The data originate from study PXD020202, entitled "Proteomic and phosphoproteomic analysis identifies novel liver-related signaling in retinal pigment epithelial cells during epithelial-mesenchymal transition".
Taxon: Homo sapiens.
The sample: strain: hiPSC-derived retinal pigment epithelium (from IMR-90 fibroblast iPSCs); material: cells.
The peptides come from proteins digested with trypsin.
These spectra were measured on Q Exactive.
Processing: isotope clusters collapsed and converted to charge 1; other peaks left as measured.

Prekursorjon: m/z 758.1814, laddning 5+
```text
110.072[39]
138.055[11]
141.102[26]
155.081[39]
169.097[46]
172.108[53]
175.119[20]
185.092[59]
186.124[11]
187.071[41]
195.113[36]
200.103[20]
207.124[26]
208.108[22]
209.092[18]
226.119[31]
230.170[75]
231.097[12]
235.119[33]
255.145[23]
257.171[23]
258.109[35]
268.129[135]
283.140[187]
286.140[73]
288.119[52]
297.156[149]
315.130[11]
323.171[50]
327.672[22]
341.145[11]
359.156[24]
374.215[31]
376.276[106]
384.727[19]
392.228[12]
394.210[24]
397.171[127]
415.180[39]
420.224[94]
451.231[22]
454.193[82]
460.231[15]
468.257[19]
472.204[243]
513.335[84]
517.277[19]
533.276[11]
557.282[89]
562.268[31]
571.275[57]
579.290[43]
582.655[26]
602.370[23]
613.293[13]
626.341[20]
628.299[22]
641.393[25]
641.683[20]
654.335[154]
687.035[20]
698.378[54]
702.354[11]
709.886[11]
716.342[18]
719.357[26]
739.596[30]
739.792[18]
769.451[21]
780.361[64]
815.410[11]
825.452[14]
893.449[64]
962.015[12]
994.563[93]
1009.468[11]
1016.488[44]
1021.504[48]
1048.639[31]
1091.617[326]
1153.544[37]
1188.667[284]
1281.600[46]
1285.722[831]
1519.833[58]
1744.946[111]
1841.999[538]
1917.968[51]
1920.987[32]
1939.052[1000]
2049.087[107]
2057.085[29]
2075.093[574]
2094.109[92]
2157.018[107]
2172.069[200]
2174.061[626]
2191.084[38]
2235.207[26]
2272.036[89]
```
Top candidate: (+42.01)-AATEGVGEAAQGGEPGQPAQPPPQPHPPPPQQQHK(+229.16) [almost certain]
PTMs: acetylation on the N-terminus and a TMT 6/10/11-plex tag on K35 | Theoretical neutral mass: 3785.8713 Da | Error: -0.2 ppm | Explained intensity: 67% | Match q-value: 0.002 | Source protein: Protein farnesyltransferase/geranylgeranyltransferase type-1 subunit alpha (FNTA, P49354) | Position in protein: 2-36 | Taxon: Homo sapiens | Neutral mass: 3785.871 Da
Fragment annotation:
  110.072 immonium H
  141.102 PA-28 internal
  155.081 PG internal
  169.097 PA internal
  172.108 AQ-28 internal
  185.092 b2
  187.071 EG internal
  195.113 PP internal
  200.103 AQ internal
  207.124 PH-28 internal
  226.119 QP internal
  230.170 tag ion
  231.097 TE internal
  235.119 PH internal
  257.171 y2^2
  258.109 GEA internal
  268.129 b3-18
  283.140 PGQ internal
  286.140 b3
  288.119 TEG internal
  297.156 QPA internal
  323.171 QPP internal
  341.145 GGEP internal
  359.156 ATEG internal
  376.276 y1
  394.210 PAQP internal
  397.171 b4-18
  415.180 b4
  420.224 QPPP internal
  451.231 PPQQ internal
  454.193 b5-18
  460.231 PQPH internal
  472.204 b5
  513.335 y2
  517.277 PPPQP internal
  557.282 PPQPH internal
  571.275 b6
  579.290 PPQQQ internal
  628.299 b7
  641.393 y3
  654.335 PPPQPH internal
  769.451 y4
  994.563 y6
  1091.617 y7
  1188.667 y8
  1285.722 y9
  1519.833 y11
  1744.946 y13
  1841.999 y14
  1939.052 y15
  2235.207 y18